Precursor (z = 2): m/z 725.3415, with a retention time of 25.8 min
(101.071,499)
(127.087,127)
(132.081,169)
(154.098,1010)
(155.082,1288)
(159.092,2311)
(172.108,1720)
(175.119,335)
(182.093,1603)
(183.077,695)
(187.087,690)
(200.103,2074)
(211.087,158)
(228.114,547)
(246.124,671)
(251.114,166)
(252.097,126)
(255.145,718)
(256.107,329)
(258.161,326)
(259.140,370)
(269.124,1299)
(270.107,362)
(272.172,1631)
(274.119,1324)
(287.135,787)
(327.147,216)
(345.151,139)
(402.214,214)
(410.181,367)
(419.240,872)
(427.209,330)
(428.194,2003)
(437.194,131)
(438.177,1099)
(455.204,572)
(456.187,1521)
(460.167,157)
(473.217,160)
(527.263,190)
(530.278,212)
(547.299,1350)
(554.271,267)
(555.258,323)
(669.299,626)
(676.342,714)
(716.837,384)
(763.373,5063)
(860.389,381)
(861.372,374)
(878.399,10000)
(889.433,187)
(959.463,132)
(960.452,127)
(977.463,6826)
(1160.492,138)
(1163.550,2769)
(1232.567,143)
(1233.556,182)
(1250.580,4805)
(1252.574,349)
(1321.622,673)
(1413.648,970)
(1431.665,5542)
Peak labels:
- y1, 175.119
- y2, 272.172
- y3, 419.240
- y4, 547.299
- y5, 676.342
- y6, 763.373
- y7, 878.399
- y8, 977.463
- y9, 1163.550
- y10, 1250.580
- y11, 1321.622
- b2, 200.103
- b3, 287.135
- b4, 473.217
- y2-NH3, 255.145
- y3-NH3, 402.214
- y4-NH3, 530.278
- y7-H2O, 860.389
- y7-NH3, 861.372
- y8-H2O, 959.463
- y10-H2O, 1232.567
- y10-NH3, 1233.556
- b2-H2O, 182.093
- b2-NH3, 183.077
- b3-H2O, 269.124
- b3-NH3, 270.107
- b4-H2O, 455.204
- b4-NH3, 456.187
- b5-H2O, 554.271
- b5-NH3, 555.258
- b6-H2O, 669.299
- b10-H2O, 1160.492
- a1, 101.071
- a2, 172.108
- a3, 259.140
- internal-SW-CO, 246.124
- internal-SW-H2O, 256.107
- internal-SW, 274.119
- internal-DSEQ, 460.167
- W immonium, 159.092
Likeliest peptide: QASWVDSEQFPR [firm, 99%]
Modified residues: none | Chemical formula: C64H92N18O21 | Calculated mass: 1448.6684 Da | Matched intensity: 77% | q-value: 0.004 | Neutral mass: 1448.668 Da | Order not fixed by the main ion series: none

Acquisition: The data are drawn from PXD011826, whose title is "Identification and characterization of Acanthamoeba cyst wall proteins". The sample originates from Acanthamoeba castellanii str. Neff. Proteomic identification of cyst wall proteins of Acanthamoeba castellanii from purified mature cyst walls. Biological replicates were digested in solution or in gel with trypsin or chymotrypsin and analysed by LC-MS/MS to identify lectin families. Recorded for this sample: strain: Neff; material: purified mature cyst walls. The protease used was trypsin.